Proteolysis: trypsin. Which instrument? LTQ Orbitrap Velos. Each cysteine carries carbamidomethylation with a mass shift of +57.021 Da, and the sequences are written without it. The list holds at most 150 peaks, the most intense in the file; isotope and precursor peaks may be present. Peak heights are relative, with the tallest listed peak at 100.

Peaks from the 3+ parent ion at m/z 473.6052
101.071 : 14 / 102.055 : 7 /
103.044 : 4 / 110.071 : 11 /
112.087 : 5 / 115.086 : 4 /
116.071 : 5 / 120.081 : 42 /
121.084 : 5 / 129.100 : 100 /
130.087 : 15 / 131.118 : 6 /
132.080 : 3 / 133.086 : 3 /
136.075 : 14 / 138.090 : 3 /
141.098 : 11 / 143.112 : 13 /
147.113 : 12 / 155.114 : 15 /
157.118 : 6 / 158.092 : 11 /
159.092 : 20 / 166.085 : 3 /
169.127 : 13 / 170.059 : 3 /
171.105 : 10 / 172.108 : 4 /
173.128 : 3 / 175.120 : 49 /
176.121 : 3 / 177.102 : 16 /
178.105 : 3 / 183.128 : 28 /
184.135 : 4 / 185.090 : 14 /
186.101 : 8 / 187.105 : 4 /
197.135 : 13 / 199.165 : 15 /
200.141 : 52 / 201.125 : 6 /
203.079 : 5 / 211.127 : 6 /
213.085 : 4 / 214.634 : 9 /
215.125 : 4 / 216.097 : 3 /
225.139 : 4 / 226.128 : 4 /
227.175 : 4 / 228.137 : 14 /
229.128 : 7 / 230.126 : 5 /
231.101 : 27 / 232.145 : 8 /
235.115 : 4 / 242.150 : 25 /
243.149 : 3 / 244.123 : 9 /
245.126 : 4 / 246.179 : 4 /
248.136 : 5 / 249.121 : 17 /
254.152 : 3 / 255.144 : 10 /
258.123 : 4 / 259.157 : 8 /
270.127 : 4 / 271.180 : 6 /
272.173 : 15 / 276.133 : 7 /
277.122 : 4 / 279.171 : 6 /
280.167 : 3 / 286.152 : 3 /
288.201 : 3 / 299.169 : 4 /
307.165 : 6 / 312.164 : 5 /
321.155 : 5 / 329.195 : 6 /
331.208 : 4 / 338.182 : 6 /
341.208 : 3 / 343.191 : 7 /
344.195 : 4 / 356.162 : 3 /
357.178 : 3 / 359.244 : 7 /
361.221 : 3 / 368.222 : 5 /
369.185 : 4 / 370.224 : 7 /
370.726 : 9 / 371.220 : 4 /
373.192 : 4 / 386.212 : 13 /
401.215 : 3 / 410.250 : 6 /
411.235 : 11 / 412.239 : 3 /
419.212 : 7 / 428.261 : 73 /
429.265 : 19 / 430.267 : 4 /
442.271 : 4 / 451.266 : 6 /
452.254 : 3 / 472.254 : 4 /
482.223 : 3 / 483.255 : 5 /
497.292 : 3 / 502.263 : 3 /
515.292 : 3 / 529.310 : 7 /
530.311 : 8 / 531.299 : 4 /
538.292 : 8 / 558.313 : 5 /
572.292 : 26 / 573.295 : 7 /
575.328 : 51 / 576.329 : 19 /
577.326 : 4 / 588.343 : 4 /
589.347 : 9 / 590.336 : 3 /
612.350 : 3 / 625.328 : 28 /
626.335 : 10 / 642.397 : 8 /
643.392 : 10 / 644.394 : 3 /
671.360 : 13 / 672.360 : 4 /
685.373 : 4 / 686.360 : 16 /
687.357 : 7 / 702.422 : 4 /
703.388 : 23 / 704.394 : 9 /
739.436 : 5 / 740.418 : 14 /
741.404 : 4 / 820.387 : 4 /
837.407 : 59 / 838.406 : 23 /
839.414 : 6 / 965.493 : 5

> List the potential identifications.
NLILKPDSSLYR - secure, 99%

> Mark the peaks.
837.407 → y7
200.141 → a2
175.120 → y1
625.328 → y5
838.406 → y7 isotope
136.075 → imm. Y
228.137 → b2
158.092 → y1-NH3
626.335 → y5 isotope
538.292 → y4
419.212 → y7++
451.266 → y3
338.182 → y2
839.414 → y7 2nd isotope
483.255 → y8++
965.493 → y8
321.155 → y2-NH3
112.087 → imm. R-NH3
820.387 → y7-NH3

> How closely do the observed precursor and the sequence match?
The error is +0.6 ppm, given a calculated m/z of 473.6049.

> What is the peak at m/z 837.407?
Peak at m/z 837.407, assigned y7: the last 7 residues (PDSSLYR), charge 1+.

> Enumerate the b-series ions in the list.
b2.

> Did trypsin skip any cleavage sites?
No, none.